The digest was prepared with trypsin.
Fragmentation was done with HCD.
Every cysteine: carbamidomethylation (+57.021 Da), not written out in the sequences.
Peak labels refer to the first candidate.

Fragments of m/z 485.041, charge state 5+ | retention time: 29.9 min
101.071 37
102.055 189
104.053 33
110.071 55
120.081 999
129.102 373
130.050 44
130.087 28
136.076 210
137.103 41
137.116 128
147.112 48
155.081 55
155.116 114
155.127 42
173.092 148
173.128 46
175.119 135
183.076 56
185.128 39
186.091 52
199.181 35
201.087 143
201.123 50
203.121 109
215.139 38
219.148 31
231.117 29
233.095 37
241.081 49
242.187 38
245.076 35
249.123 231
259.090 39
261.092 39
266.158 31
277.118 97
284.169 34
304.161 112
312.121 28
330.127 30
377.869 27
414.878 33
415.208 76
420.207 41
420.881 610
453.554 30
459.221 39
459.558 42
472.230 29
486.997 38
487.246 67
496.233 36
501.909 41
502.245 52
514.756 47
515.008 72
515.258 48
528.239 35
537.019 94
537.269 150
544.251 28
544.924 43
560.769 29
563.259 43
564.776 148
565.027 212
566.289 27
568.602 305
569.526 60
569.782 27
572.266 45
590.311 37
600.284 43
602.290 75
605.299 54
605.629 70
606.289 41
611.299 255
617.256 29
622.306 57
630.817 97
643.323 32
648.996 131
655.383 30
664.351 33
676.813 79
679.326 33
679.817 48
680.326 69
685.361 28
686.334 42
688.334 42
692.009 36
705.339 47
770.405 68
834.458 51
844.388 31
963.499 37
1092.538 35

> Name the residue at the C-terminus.
Arginine [R].

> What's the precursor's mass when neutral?
It is 2420.169 Da, since (m/z − 1.00728) × 5 gives that value.

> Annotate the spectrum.
immonium Q at 101.07 | immonium E at 102.06 | immonium F at 120.08 | int(EA-CO) at 173.09 | y1 at 175.12 | int(EA-H2O) at 183.08 | int(EA) at 201.09 | int(EE-H2O) at 241.08 | int(LK) at 242.19 | int(DE) at 245.08 | a2 at 249.12 | int(EE) at 259.09 | b2 at 277.12 | y2 at 304.16 | int(EAE) at 330.13 | y8+++ at 377.87 | y9+++ at 420.88 | y10+++ at 459.22 | y10+++ isotope at 459.56 | y11+++ at 501.91 | y11+++ isotope at 502.25 | b9-H2O++ at 514.76 | b9-H2O++ isotope at 515.26 | y12+++ at 544.92 | y13+++ at 568.60 | b5-H2O at 572.27 | y14+++ at 611.30 | y9-NH3++ at 622.31 | y9++ at 630.82 | y15+++ at 649.00 | y10-H2O++ at 679.33 | y10-NH3++ at 679.82 | y10++ at 688.33 | y16+++ at 692.01

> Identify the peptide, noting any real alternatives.
FEAELKAEQDERKREEEER
Confidence: confident, 99%

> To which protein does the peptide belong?
EF-hand domain-containing protein D1 (EFHD1, Q9BUP0), residues 205 to 223.

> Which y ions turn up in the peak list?
y1, y2, y8, y9, y10, y11, y12, y13, y14, y15 and y16.